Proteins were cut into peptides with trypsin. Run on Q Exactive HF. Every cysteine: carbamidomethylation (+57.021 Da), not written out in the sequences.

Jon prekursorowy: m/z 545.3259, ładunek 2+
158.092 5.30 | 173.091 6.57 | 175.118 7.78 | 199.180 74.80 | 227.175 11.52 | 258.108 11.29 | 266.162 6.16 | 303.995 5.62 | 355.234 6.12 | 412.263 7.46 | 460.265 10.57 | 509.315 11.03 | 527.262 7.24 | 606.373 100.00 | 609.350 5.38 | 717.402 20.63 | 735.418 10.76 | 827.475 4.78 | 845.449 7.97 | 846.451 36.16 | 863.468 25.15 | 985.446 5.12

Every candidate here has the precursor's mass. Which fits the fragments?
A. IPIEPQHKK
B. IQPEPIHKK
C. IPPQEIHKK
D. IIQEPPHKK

Answer: D

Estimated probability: 0.99
What each peak is:
199.180,a2
227.175,b2
258.108,int QE
266.162,int HK
355.234,b3
412.263,y3
460.265,int PPHK
509.315,y4
606.373,y5
717.402,y6-18
735.418,y6
845.449,y7-18
846.451,y7-17
863.468,y7